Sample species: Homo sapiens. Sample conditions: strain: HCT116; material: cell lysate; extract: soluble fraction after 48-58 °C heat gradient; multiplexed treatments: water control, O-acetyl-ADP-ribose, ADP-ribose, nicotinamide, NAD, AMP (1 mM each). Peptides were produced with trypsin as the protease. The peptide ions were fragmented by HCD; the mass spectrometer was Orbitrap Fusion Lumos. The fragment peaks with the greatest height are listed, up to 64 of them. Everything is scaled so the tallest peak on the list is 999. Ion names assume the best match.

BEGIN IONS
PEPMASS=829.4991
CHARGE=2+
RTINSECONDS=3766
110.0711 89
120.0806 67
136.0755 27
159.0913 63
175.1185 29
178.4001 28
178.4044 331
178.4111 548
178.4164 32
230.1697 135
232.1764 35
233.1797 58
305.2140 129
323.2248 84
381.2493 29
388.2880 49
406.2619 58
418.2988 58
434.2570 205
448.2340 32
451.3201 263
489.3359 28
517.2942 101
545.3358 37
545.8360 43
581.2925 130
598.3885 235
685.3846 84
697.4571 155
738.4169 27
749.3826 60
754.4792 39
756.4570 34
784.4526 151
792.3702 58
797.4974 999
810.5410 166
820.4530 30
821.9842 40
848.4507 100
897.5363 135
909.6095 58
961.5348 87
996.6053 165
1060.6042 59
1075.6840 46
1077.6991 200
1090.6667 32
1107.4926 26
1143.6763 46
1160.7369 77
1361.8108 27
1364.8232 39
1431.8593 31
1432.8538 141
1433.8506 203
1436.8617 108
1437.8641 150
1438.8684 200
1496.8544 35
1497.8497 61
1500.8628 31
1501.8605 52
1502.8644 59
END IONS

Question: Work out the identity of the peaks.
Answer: 451.3201 y1 +K[+304.2071]; 598.3885 y2 +F; 697.4571 y3 +V; 810.5410 y4 +L; 909.6095 y5 +V; 1077.6991 y7 +PA; 434.2570 b1 +[+304.2071]-E; 581.2925 b2 +M[+15.9949]; 749.3826 b4 +PA; 848.4507 b5 +V; 961.5348 b6 +L; 1060.6042 b7 +V; 1160.7369 y8-CH4SO; 517.2942 b2-CH4SO; 685.3846 b4-CH4SO; 784.4526 b5-CH4SO; 897.5363 b6-CH4SO; 996.6053 b7-CH4SO; 1143.6763 b8-CH4SO; 406.2619 a1; 820.4530 a5; 797.4974 precursor-CH4SO++; 381.2493 PAVL internal; 120.0806 imm(F); 305.2140 whole tag

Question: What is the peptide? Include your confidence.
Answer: [+304.2071]-EM[+15.9949]PAVLVFK[+304.2071], probability 0.99

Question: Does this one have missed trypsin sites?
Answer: Missed cleavages: none.

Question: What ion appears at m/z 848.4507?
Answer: The ion b5 accounts for m/z 848.4507: the first 5 residues (EMPAV), charge 1+.